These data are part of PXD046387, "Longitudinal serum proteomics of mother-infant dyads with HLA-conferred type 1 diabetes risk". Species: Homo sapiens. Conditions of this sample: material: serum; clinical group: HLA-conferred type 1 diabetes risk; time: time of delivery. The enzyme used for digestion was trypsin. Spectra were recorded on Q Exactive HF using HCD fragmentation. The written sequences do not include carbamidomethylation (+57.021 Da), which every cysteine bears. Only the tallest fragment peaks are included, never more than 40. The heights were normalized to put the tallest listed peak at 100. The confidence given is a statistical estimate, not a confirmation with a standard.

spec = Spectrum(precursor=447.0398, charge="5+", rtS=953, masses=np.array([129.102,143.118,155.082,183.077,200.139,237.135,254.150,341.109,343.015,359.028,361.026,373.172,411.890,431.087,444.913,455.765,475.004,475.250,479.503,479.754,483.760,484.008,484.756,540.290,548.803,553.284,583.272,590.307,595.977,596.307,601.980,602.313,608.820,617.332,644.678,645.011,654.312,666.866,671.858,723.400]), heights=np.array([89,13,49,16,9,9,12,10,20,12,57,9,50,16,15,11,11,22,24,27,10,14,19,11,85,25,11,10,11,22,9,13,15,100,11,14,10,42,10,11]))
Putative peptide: EAVKEDNLVHWERPQRPK, probability 90%
Mods: none
Elemental formula: C98H155N31O29
Calculated mass: 2230.1607 Da
Mass error: +0.9 ppm
Share of listed intensity explained: 54%
Backbone bonds with an ion: 6 of 17
Organism: Homo sapiens
Observed mass: 2230.163 Da
Order taken from the database: E1-V3, E5-L8, E12-K18
Explained peaks:
455.765,y7++
548.803,y8++
617.332,y9++
411.890,y9+++
666.866,y10++
444.913,y10+++
601.980,y14+++
644.678,y15+++
129.102,y1-H2O
540.290,y8-NH3++
608.820,y9-NH3++
183.077,b2-H2O
654.312,b6-H2O
237.135,internal VH
373.172,internal KED
602.313,y14+++ isotope
645.011,y15+++ isotope